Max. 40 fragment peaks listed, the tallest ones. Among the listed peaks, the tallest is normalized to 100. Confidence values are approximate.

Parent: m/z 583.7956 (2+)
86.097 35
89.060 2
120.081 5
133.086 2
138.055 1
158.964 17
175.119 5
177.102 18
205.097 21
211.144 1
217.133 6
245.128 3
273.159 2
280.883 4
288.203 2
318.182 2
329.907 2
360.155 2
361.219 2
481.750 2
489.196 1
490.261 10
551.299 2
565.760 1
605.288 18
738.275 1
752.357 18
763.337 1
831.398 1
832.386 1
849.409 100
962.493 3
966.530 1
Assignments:
175.119 → y1
361.219 → y3
490.261 → y4
605.288 → y5
752.357 → y6
849.409 → y7
962.493 → y8
481.750 → y8 2+
205.097 → b2
318.182 → b3
831.398 → y7-H2O
832.386 → y7-NH3
177.102 → a2
211.144 → int(LP)
217.133 → int(PF-CO)
245.128 → int(PF)
360.155 → int(PFD)
489.196 → int(PFDE)
86.097 → imm L/I
120.081 → imm F
Candidate: GFLPFDESVR - 0.99
Modifications: none; Molecular formula: C54H79N13O16; Explained intensity: 87%; Cleavages seen: 7 of 9; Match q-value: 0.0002; Protein match: Uncharacterized protein (NVIE_004910, A0A060HM83); Protein's organism: Nitrososphaera viennensis; Observed mass: 1165.577 Da; Residues the ladder does not order: G1-F2, S8-V9

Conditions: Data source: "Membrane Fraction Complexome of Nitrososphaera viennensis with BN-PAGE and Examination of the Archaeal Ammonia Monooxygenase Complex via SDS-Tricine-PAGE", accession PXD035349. The sample comes from Nitrososphaera viennensis EN76. Experimental condition: strain: EN76; material: membrane fraction; medium: freshwater medium with ammonium chloride and pyruvate; setting: continuous bioreactor culture; extract: n-dodecyl-beta-D-maltoside solubilised membrane proteins, gel bands. The protease here was trypsin. The instrument used was Q Exactive HF. Peaks come from MaxQuant's processed lists, in which most multiply charged fragments are given as 1+.